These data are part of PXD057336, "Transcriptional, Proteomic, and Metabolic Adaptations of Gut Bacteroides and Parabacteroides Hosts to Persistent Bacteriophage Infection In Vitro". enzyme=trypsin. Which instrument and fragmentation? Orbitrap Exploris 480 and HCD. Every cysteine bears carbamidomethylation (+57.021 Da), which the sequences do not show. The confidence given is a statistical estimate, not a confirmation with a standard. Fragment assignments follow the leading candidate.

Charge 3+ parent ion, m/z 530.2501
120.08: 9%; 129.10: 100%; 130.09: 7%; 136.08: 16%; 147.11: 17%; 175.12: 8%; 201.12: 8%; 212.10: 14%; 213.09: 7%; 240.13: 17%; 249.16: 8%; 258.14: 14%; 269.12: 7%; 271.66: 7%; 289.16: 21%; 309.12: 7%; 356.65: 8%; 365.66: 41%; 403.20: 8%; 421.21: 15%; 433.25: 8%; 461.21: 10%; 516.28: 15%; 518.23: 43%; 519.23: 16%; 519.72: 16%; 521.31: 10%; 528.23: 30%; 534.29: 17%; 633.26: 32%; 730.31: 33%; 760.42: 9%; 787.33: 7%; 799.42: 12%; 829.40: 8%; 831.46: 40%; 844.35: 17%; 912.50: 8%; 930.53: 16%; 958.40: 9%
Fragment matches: y1 +R at 175.12, y3 +GG at 289.16, y5 +GD at 461.21, y6 +G at 518.23, y7 +D at 633.26, y8 +P at 730.31, y8^2 at 365.66, y9 +G at 787.33, y10 +G at 844.35, y11 +N at 958.40, y12^2 +P at 528.23, b2 +EK at 258.14, b3 +Y at 421.21, b4 +I at 534.29, y8-H2O^2 at 356.65, y12-H2O^2 at 519.23, y12-NH3^2 at 519.72, b2-H2O at 240.13, b3-H2O at 403.20, b4-H2O at 516.28, internal-PN at 212.10, internal-PD at 213.09, internal-PNG at 269.12, immonium Y at 136.08
Peptide matches:
* EKYIPNGGPDGGDGGR (confident)
Modifications: none
Formula: C66H101N21O25
Theoretical neutral mass: 1587.7277 Da
Precursor neutral mass: 1587.728 Da